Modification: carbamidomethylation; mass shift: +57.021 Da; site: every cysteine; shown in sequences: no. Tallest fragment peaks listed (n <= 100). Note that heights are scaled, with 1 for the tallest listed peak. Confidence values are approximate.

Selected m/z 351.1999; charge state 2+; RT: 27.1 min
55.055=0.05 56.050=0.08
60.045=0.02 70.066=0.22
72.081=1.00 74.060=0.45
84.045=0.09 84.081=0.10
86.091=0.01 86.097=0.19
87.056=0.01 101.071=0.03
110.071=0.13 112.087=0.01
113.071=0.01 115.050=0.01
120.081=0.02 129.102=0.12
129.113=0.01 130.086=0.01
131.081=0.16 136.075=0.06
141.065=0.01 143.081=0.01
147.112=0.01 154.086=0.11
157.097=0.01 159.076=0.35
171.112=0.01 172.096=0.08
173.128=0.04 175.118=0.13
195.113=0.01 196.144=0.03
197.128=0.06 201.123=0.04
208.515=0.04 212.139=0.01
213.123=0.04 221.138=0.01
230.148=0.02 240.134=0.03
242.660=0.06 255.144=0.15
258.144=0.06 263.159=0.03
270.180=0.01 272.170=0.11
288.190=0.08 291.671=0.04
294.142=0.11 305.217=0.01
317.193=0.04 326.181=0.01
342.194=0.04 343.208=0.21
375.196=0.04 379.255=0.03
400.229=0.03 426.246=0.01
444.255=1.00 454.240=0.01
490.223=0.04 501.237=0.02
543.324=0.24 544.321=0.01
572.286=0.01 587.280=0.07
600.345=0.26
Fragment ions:
| m/z | ion |
|---|---|
| 70.066 | P immonium |
| 72.081 | V immonium |
| 74.060 | a_1 |
| 112.087 | R-17 immonium |
| 129.102 | int. GV-28 |
| 129.113 | R immonium |
| 131.081 | a_2 |
| 141.065 | b_2-18 |
| 157.097 | int. GV |
| 159.076 | b_2 |
| 173.128 | int. VT-28 |
| 175.118 | y_1 |
| 201.123 | int. VT |
| 230.148 | a_3 |
| 240.134 | b_3-18 |
| 255.144 | y_2-17 |
| 258.144 | b_3 |
| 263.159 | y_5-18(2+) |
| 272.170 | y_2 |
| 291.671 | y_6-18(2+) |
| 326.181 | y_3-17 |
| 342.194 | p-18(2+) |
| 343.208 | y_3 |
| 426.246 | y_4-18 |
| 444.255 | y_4 |
| 543.324 | y_5 |
| 600.345 | y_6 |
Ranking:
1. TGVTAPR (99%)
Modified residues: none
Formula: C29H52N10O10
Calculated mass: 700.3868 Da
Explained intensity: 72%
Measured neutral mass: 700.385 Da
Order taken from the database: none

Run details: organism=Amycolatopsis mediterranei S699. Sample conditions: material: cells. Proteolytic enzyme: trypsin. Analysis was carried out on Q Exactive.